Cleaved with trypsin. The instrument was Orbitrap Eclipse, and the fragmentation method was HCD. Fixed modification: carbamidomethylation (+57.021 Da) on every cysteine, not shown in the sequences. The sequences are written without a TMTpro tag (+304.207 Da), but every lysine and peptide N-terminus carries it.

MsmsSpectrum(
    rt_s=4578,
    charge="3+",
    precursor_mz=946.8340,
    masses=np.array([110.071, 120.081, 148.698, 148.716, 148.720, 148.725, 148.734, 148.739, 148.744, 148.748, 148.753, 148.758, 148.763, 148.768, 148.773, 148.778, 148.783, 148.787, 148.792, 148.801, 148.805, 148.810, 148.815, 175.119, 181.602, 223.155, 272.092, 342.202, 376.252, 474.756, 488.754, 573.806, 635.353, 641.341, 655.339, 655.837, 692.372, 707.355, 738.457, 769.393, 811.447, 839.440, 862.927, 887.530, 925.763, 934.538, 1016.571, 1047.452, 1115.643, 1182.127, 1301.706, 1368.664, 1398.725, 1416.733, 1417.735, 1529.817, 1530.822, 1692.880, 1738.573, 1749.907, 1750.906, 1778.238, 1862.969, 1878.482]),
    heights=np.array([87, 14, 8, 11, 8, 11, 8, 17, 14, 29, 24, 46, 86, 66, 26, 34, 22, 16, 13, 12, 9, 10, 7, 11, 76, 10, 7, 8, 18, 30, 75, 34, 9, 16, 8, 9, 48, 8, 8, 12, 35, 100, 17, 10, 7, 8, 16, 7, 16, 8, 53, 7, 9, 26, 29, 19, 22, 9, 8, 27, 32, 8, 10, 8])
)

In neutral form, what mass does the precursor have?
It is 2837.480 Da, since (m/z − 1.00728) × 3 gives that value.

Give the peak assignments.
175.119 -> y1 +R, 887.530 -> y8, 1016.571 -> y9 +E, 1115.643 -> y10 +V, 1301.706 -> y12 +GE, 1416.733 -> y13 +D, 1529.817 -> y14 +L, 1692.880 -> y15 +Y, 1749.907 -> y16 +G, 376.252 -> b1 +A, 635.353 -> b3 +VC, 692.372 -> b4 +G, 839.440 -> b5 +F, 488.754 -> b6²⁺ +H, 573.806 -> b8²⁺ +LG, 655.339 -> b9²⁺ +Y, 769.393 -> b11²⁺ +LD, 1398.725 -> y13-H2O, 811.447 -> a5, 342.202 -> VEL internal, 110.071 -> immonium H, 120.081 -> immonium F, 655.837 -> b9²⁺ isotope, 1417.735 -> y13 isotope, 1530.822 -> y14 isotope, 1750.906 -> y16 isotope

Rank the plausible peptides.
AVCGFHLGYLDGEVELVNSVVTR
Match confidence: near certain